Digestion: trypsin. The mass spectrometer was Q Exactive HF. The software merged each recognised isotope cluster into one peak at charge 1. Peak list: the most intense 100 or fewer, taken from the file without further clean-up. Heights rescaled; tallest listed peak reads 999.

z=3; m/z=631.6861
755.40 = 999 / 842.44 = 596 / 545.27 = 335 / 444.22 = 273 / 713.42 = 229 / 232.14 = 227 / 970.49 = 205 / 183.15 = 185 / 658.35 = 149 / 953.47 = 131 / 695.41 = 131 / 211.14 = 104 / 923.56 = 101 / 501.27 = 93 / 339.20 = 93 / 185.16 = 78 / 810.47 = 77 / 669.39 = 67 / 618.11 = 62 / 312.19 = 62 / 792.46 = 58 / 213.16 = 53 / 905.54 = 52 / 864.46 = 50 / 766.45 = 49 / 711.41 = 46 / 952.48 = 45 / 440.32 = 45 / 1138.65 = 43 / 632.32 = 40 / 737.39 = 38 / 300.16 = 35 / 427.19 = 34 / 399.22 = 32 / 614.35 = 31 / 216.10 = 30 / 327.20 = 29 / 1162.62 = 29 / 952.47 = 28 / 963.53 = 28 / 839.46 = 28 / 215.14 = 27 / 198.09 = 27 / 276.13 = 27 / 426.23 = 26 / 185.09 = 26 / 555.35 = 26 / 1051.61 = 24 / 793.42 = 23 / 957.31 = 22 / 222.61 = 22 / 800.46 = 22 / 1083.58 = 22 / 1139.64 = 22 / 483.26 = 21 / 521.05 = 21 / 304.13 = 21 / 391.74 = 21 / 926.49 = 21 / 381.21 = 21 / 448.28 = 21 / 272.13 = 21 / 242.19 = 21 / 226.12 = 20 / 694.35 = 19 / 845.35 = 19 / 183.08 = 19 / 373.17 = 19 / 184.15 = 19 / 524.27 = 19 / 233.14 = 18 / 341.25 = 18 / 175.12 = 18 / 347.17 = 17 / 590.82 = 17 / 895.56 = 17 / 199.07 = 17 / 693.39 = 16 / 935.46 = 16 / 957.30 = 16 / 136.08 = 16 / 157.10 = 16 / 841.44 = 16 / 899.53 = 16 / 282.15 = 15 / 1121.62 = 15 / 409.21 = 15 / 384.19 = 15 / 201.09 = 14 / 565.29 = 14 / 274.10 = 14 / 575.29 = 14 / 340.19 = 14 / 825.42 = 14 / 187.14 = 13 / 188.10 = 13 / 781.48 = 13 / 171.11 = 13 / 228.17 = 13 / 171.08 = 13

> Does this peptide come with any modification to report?
Yes, deamidation on N5.

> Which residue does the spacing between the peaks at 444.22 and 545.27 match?
The gap is 101.05, which matches threonine (T), residue mass 101.05.

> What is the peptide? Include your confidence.
VLKVN(+0.98)GTPIQSPITPDGR 99%

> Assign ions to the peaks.
175.12 -> y1 | 232.14 -> y2 | 347.17 -> y3 | 444.22 -> y4 | 222.61 -> y4²⁺ | 545.27 -> y5 | 658.35 -> y6 | 755.40 -> y7 | 842.44 -> y8 | 970.49 -> y9 | 1083.58 -> y10 | 590.82 -> y11²⁺ | 213.16 -> b2 | 341.25 -> b3 | 440.32 -> b4 | 555.35 -> b5 | 713.42 -> b7 | 810.47 -> b8 | 923.56 -> b9 | 1051.61 -> b10 | 1138.65 -> b11 | 427.19 -> y4-NH3 | 737.39 -> y7-H2O | 952.48 -> y9-H2O | 953.47 -> y9-NH3 | 1162.62 -> y11-H2O | 695.41 -> b7-H2O | 792.46 -> b8-H2O | 905.54 -> b9-H2O | 1121.62 -> b11-NH3 | 185.16 -> a2 | 895.56 -> a9 | 157.10 -> SP-CO internal | 183.15 -> PI-CO internal | 185.09 -> SP internal | 187.14 -> IT-CO internal | 188.10 -> QS-CO internal | 198.09 -> QS-H2O internal | 211.14 -> PI internal | 215.14 -> IT internal | 216.10 -> QS internal | 228.17 -> KV internal | 242.19 -> LK internal | 274.10 -> N(+0.98)GT internal | 312.19 -> TPI internal | 339.20 -> PIQ internal | 373.17 -> VN(+0.98)GT internal | 399.22 -> SPIT internal | 426.23 -> PIQS internal | 524.27 -> PITPD internal | 184.15 -> PI-CO internal+i | 233.14 -> y2+i

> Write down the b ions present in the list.
b2, b3, b4, b5, b7, b8, b9, b10 and b11.